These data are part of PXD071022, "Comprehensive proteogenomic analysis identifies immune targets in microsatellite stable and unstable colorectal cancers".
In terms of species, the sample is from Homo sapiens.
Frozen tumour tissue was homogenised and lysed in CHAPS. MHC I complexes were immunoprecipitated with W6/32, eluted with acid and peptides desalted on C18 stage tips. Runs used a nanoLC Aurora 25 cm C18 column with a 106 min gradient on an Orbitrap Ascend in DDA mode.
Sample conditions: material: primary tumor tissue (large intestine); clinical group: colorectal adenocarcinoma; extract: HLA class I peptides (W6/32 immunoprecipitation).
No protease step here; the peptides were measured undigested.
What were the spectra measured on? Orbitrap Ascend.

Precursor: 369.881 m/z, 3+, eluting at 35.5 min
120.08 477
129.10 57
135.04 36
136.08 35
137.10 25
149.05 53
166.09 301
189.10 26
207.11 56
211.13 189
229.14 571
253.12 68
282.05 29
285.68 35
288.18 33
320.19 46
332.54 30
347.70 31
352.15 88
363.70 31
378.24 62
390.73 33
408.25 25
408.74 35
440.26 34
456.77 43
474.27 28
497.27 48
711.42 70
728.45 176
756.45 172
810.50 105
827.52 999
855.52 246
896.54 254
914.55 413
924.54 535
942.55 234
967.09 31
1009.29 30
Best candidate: REKRSVVSF, almost certain, 99%
Modified residues: none; Chemical formula: C48H82N16O14; Theoretical neutral mass: 1106.6196 Da; Share of listed intensity explained: 64%; Cleavages seen: 4 of 8; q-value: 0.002; Taxon: Homo sapiens; Order taken from the database: R1-R4, S5-V6
Peak annotations:
120.08 477 imm(F)
129.10 57 ?
135.04 36 ?
136.08 35 ?
137.10 25 ?
149.05 53 ?
166.09 301 y_1
189.10 26 ?
207.11 56 ?
211.13 189 ?
229.14 571 ?
253.12 68 y_2
282.05 29 ?
285.68 35 b_4++
288.18 33 ?
320.19 46 b_5-H2O++
332.54 30 ?
347.70 31 ?
352.15 88 ?
363.70 31 ?
378.24 62 ?
390.73 33 ?
408.25 25 ?
408.74 35 ?
440.26 34 ?
456.77 43 ?
474.27 28 ?
497.27 48 ?
711.42 70 ?
728.45 176 a_6
756.45 172 b_6
810.50 105 ?
827.52 999 a_7
855.52 246 b_7
896.54 254 ?
914.55 413 a_8
924.54 535 b_8-H2O
942.55 234 b_8
967.09 31 ?
1009.29 30 ?